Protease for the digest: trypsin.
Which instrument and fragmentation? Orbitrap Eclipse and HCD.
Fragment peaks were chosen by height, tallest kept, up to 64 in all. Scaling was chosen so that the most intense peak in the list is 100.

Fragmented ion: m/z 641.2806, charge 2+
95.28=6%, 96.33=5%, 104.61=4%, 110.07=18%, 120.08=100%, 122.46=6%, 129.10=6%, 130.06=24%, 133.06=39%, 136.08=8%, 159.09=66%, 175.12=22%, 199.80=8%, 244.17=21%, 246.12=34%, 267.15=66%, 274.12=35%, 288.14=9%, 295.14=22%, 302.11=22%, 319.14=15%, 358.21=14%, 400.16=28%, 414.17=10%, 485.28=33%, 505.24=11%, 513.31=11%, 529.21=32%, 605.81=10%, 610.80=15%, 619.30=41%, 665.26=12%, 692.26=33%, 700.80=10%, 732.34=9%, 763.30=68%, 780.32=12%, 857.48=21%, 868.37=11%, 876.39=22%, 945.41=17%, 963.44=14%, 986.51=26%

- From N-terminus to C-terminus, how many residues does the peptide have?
  Peptide length = 10 residues.

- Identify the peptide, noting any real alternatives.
  DFHEYAISWN
Reliability: 0.99

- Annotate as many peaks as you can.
  120.08 = imm(F), 763.30 = b6, 159.09 = imm(W), 133.06 = y1, 274.12 = internal-SW, 246.12 = internal-SW-28, 692.26 = b5, 529.21 = b4, 400.16 = b3, 876.39 = b7, 302.11 = y2-17, 110.07 = imm(H), 945.41 = b8-18, 319.14 = y2, 963.44 = b8, 136.08 = imm(Y)

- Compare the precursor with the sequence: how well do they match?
  The deviation from the calculated m/z of 641.2804 is +0.3 ppm.

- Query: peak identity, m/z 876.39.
  You are looking at b7 at m/z 876.39, which corresponds to the first 7 residues (DFHEYAI), charge 1+.

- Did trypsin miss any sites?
  It has none.